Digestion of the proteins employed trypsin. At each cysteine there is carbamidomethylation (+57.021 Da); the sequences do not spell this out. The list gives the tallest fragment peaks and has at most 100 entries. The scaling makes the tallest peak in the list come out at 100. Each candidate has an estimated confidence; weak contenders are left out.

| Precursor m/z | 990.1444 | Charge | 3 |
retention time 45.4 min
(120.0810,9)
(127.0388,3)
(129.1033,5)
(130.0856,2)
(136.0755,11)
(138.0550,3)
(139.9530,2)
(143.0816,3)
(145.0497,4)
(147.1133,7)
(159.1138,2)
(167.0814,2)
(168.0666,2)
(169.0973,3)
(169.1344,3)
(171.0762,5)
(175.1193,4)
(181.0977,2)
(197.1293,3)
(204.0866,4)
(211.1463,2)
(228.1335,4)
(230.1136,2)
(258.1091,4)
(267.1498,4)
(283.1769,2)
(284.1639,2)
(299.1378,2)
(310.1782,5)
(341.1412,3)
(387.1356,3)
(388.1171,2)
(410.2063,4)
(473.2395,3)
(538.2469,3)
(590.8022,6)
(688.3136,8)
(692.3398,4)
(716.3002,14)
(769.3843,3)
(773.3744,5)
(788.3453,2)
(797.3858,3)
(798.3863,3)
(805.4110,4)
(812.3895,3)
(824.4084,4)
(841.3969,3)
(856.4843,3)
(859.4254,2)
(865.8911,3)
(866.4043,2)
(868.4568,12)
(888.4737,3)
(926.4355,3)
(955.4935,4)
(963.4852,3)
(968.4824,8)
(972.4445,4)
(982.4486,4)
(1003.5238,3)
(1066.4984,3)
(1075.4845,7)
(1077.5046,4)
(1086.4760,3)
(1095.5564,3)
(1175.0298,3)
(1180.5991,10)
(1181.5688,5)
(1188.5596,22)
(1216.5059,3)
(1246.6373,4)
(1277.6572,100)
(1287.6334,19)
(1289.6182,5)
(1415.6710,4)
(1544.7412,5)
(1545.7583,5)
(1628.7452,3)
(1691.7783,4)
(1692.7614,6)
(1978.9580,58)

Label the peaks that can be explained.
147.1133 = y_1 +K | 310.1782 = y_2 +Y | 473.2395 = y_3 +Y | 868.4568 = y_7 | 955.4935 = y_8 +S | 1180.5991 = y_10 +PQ | 590.8022 = y_10^2+ | 1277.6572 = y_11 +P | 841.3969 = y_14^2+ +QEM(+15.99) | 716.3002 = b_7 | 1075.4845 = b_10 +PVY | 538.2469 = b_10^2+ | 1188.5596 = b_11 +I | 1287.6334 = b_12 +V | 1544.7412 = b_14 +QE | 1691.7783 = b_15 +M(+15.99) | 129.1033 = y_1-H2O | 130.0856 = y_1-NH3 | 169.0973 = b_2-H2O | 341.1412 = b_4-H2O | 159.1138 = a_2 | 169.1344 = int. PV-CO | 197.1293 = int. PV | 228.1335 = int. VQ | 230.1136 = int. QE-CO | 258.1091 = int. QE | 410.2063 = int. PPQS | 136.0755 = immonium Y

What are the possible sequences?
- VSGDYGHPVYIVQEM(+15.99)PPQSPANIYYK, 0.99

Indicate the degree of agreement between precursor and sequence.
Expected m/z 990.1444; deviation 0.0 ppm.

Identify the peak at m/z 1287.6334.
The signal at m/z 1287.6334 is annotated b_12: the first 12 residues (VSGDYGHPVYIV), charge 1+.

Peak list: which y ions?
y1, y2, y3, y7, y8, y10, y11 and y14.